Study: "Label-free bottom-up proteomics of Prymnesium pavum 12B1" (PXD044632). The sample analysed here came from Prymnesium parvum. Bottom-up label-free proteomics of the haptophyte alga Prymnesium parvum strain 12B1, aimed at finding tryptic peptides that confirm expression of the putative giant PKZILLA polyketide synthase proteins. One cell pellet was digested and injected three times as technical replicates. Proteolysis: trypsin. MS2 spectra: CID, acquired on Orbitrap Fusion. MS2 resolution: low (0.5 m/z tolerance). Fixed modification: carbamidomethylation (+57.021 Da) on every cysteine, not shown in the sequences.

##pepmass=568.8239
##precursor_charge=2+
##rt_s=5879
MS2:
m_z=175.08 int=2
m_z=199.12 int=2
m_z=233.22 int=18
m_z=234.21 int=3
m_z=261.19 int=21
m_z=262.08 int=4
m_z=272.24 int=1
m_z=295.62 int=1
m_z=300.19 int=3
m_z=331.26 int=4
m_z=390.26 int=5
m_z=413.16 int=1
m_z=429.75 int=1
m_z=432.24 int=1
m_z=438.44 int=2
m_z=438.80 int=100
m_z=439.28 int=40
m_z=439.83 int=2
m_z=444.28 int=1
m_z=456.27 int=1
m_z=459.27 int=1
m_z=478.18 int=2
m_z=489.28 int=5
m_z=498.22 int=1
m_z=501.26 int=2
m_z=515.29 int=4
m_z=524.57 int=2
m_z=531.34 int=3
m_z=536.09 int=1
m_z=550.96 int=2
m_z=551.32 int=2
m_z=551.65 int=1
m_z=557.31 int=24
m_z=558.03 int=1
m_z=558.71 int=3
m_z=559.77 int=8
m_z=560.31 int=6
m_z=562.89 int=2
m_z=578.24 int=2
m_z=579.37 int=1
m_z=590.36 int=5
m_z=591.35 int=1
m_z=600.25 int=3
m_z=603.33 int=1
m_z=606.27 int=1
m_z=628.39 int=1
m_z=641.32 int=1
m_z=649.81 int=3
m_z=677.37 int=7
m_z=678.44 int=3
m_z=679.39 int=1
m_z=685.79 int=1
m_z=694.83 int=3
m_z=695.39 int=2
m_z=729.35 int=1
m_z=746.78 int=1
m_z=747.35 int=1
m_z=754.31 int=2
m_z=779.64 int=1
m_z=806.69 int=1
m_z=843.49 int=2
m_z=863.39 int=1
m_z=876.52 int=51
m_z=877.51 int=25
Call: FLPTFSLGVR
Chance of being right: 0.99
PTMs: none
Elemental formula: C55H85N13O13
Monoisotopic mass: 1135.6390 Da
Precursor mass error: -5.0 ppm
Explained intensity: 58%
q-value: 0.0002
Protein match: Septin-type G domain-containing protein (AB1Y20_017398, A0AB34JL57)
Location: 349-358
Species: Prymnesium parvum
Observed mass: 1135.633 Da
Residues whose order the peaks leave open: F1-L2, T4-F5, S6-L7, G8-R10
Interpreted peaks:
a2	233.22
b2	261.19
y3	331.26
y7²⁺	390.26
y8²⁺	438.80
y5	531.34
precursor-H2O²⁺	559.77
y8	876.52
y8 isotope	877.51